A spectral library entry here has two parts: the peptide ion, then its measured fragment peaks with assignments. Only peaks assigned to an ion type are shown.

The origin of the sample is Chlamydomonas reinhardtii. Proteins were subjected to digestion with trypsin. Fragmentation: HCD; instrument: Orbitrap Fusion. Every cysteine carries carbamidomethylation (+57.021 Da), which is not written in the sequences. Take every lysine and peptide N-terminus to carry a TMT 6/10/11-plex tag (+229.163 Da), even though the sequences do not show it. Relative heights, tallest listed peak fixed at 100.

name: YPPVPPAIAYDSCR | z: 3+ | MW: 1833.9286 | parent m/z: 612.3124
Mass | RelativeIntensity [%] | label
169.097 | 13 | int. PA
195.113 | 6 | int. PP
230.171 | 37 | intact tag
266.150 | 12 | int. PPA
282.182 | 6 | int. PAI
365.239 | 8 | a1
379.235 | 7 | int. PPAI
393.234 | 52 | b1
422.183 | 18 | y3
490.289 | 9 | b2
526.748 | 13 | y9²⁺
537.214 | 6 | y4
559.348 | 5 | a3
575.273 | 57 | y10²⁺
658.413 | 33 | a4
686.408 | 100 | b4
700.272 | 25 | y5
765.450 | 5 | b5-H2O
771.311 | 37 | y6
884.395 | 22 | y7
951.547 | 7 | b7
955.433 | 23 | y8
1052.484 | 62 | y9
Probability correct: 90%

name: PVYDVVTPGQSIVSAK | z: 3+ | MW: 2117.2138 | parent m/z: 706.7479
Mass | RelativeIntensity [%] | label
155.082 | 4 | int. PG
173.128 | 3 | int. VT-CO
201.125 | 4 | int. VT
230.170 | 14 | intact tag
283.140 | 24 | int. PGQ
370.172 | 14 | int. PGQS
376.276 | 28 | y1
426.294 | 6 | b2
447.313 | 28 | y2
534.346 | 79 | y3
558.336 | 10 | y9²⁺
589.359 | 4 | b3
633.415 | 100 | y4
704.383 | 44 | b4
746.501 | 15 | y5
803.452 | 48 | b5
833.531 | 22 | y6
874.527 | 4 | a6
902.520 | 59 | b6
985.557 | 25 | b7-H2O
1003.568 | 100 | b7
1115.665 | 18 | y9
1354.713 | 6 | b11-H2O
Probability correct: 99%